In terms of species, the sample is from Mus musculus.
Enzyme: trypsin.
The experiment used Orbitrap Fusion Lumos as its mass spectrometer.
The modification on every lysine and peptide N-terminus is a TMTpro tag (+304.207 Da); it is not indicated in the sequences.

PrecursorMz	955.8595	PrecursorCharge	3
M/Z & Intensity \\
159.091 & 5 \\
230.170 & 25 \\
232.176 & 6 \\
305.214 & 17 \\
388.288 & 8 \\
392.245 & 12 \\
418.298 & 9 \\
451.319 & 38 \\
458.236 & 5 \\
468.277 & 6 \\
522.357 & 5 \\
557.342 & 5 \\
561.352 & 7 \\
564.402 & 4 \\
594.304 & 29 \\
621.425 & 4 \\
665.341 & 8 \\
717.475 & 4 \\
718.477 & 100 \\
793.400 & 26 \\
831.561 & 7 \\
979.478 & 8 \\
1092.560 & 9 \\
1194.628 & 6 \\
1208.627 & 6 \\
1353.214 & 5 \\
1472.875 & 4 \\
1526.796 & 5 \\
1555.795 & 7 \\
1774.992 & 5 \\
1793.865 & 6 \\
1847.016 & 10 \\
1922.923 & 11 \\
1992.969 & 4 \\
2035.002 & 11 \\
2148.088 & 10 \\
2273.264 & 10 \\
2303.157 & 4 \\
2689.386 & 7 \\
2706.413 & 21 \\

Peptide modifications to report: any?
Modifications to report: none.

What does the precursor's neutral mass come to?
2864.557 Da [(m/z − 1.00728) × 3].

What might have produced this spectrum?
SSDAQWLTAEERDQLIPGLK
Confidence in the match: 0.99

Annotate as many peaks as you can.
  159.091 W immonium
  305.214 tag ion
  392.245 b1+
  451.319 y1+
  564.402 y2+
  594.304 b3+
  621.425 y3+
  665.341 b4+
  718.477 y4+
  793.400 b5+
  831.561 y5+
  979.478 b6+
  1092.560 b7+
  1472.875 y10+
  1793.865 b13+
  2035.002 b15+
  2148.088 b16+

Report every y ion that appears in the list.
y1, y2, y3, y4, y5 and y10.